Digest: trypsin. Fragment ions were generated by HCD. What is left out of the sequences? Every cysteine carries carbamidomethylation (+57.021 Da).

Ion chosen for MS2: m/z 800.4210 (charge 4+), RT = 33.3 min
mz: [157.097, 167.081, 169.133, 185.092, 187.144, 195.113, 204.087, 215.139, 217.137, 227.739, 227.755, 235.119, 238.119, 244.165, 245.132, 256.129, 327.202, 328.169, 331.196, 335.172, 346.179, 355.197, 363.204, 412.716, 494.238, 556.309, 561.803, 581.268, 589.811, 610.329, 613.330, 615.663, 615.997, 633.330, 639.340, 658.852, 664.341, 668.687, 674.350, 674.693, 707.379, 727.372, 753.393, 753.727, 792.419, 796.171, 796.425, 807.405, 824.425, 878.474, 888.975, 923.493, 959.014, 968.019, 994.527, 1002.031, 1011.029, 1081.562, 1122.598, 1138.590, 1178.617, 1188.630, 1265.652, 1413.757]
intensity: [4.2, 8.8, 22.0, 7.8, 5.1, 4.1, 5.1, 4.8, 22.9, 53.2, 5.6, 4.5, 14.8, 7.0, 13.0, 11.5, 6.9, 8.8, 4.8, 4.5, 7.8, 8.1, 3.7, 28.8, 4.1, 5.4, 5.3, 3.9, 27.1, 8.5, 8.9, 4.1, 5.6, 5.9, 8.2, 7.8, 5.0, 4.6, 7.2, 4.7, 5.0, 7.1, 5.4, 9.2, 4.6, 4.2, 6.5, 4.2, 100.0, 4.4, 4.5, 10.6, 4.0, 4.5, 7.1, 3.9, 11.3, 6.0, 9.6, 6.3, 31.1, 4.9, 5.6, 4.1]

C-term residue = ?
Lysine [K].

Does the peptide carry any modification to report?
No modification to report.

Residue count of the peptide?
The peptide is 32 residues long.

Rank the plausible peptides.
LMTLLTSPHQPPPPPPASASPSAVPNGPQSPK (almost certain, 99%)

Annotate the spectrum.
157.10 = y3-H2O++; 167.08 = int(SP-H2O); 185.09 = int(SP); 187.14 = int(TL-CO); 195.11 = int(PP); 215.14 = int(TL); 217.14 = a2+; 235.12 = int(PH); 238.12 = int(PAS-H2O); 244.17 = y2+; 245.13 = b2+; 256.13 = int(PAS); 328.17 = b3-H2O+; 331.20 = y3+; 346.18 = b3+; 355.20 = int(PSAV); 363.20 = int(PPPA); 412.72 = y8++; 494.24 = int(PNGPQ); 556.31 = y5+; 561.80 = b10++; 581.27 = int(PNGPQS); 589.81 = y12++; 610.33 = b11++; 613.33 = y6+; 633.33 = y13++; 658.85 = b12++; 707.38 = b13++; 727.37 = y7+; 796.17 = parent-NH3++++; 796.43 = parent-NH3++++ isotope; 807.41 = y8-NH3+; 824.43 = y8+; 923.49 = y9+; 1002.03 = b20-H2O++; 1011.03 = b20++; 1081.56 = y11+; 1122.60 = b10+; 1138.59 = b23++; 1178.62 = y12+; 1265.65 = y13+; 1413.76 = b13+

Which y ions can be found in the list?
y2, y3, y5, y6, y7, y8, y9, y11, y12 and y13.

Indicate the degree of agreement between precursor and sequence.
The error is +0.2 ppm relative to the theoretical m/z of 800.4209.